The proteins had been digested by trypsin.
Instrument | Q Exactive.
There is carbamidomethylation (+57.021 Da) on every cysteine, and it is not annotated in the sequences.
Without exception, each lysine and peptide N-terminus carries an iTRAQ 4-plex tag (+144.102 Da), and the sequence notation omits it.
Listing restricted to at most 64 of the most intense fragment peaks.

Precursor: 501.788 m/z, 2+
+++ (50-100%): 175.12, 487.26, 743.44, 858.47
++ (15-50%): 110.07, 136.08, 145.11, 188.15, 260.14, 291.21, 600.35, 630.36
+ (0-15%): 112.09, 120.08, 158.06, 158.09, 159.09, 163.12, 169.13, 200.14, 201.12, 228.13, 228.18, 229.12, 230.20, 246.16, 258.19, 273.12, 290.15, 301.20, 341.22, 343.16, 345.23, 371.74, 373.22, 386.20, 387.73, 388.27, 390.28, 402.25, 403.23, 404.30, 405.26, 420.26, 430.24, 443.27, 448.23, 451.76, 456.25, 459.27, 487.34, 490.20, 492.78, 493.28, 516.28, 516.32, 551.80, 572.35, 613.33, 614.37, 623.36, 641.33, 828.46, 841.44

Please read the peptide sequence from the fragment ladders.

At charge 2+, a precursor m/z of 501.788 gives a neutral mass of 1001.561 Da.

Series: y; read from: C-terminus; start: water plus a proton (19.018):
y1 175.12: +156.10 = R
y2 290.15: +115.03 = D
y3 403.23: +113.08 = L/I
y4 516.32: +113.09 = L/I
y5 630.36: +114.04 = N
y6 743.44: +113.08 = L/I
The last y ion falls 259.13 short of MH+, which corresponds to D with the terminal +144.10

b ladder, starting at 1.007 for a proton, read from the N-terminus:
b1 260.14: +259.13 = D with the terminal +144.10
b2 373.22: +113.08 = L/I
b3 487.26: +114.04 = N
b4 600.35: +113.09 = L/I
b6 828.46: +228.11 = perhaps D + L/I, or E + V, or M + P (order unknown)
The whole peptide (MH+ - H2O) lies 156.10 above the last b ion, matching R

DLNLLDR, calculated mass 1001.563 Da, is the peptide that was matched. The masses do not tell L from I, so that choice is not read from the ladders.

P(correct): 99%
Peak assignments:
112.09 immonium R-NH3
145.11 tag ion
158.09 y1-NH3
175.12 y1
200.14 internal LN-CO
201.12 internal LD-CO
228.13 internal LN
229.12 internal LD
260.14 b1
273.12 y2-NH3
290.15 y2
341.22 internal LNL
345.23 a2
373.22 b2
386.20 y3-NH3
403.23 y3
456.25 internal NLLD
459.27 a3
487.26 b3
492.78 precursor-H2O²⁺
493.28 precursor-NH3²⁺
516.32 y4
572.35 a4
600.35 b4
613.33 y5-NH3
630.36 y5
743.44 y6
828.46 b6